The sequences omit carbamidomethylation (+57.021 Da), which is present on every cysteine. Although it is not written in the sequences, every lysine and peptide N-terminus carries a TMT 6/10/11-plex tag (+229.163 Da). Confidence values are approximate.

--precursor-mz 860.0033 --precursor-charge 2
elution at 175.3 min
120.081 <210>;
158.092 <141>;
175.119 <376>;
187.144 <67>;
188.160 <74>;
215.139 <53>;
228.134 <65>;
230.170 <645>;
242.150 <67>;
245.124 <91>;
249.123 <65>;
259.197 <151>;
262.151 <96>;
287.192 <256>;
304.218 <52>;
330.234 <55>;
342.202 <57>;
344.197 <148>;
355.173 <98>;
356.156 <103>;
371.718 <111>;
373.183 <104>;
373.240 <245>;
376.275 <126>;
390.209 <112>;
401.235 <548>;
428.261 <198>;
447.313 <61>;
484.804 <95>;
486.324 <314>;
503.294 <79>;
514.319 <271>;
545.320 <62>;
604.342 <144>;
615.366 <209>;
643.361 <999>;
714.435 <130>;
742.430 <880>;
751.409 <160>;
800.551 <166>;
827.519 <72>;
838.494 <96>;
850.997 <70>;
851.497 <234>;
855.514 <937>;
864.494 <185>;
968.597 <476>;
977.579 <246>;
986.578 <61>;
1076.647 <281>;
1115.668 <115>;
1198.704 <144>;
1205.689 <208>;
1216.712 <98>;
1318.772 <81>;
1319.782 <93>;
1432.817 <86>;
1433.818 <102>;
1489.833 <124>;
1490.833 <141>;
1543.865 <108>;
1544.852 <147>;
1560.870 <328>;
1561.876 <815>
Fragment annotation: 175.12 is y1 | 262.15 is y2 | 390.21 is y3 | 503.29 is y4 | 604.34 is y5 | 751.41 is y6 | 864.49 is y7 | 977.58 is y8 | 1076.65 is y9 | 1205.69 is y10 | 1318.77 is y11 | 1432.82 is y12 | 287.19 is b1 | 401.24 is b2 | 514.32 is b3 | 643.36 is b4 | 742.43 is b5 | 855.51 is b6 | 968.60 is b7 | 1115.67 is b8 | 1216.71 is b9 | 158.09 is y1-17 | 245.12 is y2-17 | 373.18 is y3-17 | 838.49 is b6-17 | 1198.70 is b9-18 | 259.20 is a1 | 373.24 is a2 | 486.32 is a3 | 615.37 is a4 | 714.44 is a5 | 827.52 is a6 | 851.00 is prec-18^2 | 851.50 is prec-17^2 | 187.14 is int. TI-28 | 215.14 is int. TI | 228.13 is int. NL | 242.15 is int. IQ | 249.12 is int. FT | 342.20 is int. LEV | 120.08 is immonium F | 230.17 is cleaved tag | 1319.78 is y11+i | 1433.82 is y12+i
Peptide candidates:
- GNLEVLLFTIQSR | 0.99
Modifications: only the fixed ones
Molecular formula: C75[13C]4H132N19[15N]O22
Error: -0.5 ppm
Explained intensity: 77%
Backbone bonds with an ion: 12 of 12
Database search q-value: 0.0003
Protein match: Spectrin beta chain, erythrocytic (SPTB, P11277)
Protein positions: 360-372
Organism: Homo sapiens
Order taken from the database: none

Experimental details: Origin (species): Homo sapiens. Recorded for this sample: material: lung tissue; clinical group: never-smoker lung adenocarcinoma without EGFR or ALK alteration; extract: tryptic peptides, high-pH reversed-phase fraction, global proteome; fraction: 22. Protease: trypsin. Instrument and fragmentation method: Q Exactive, HCD.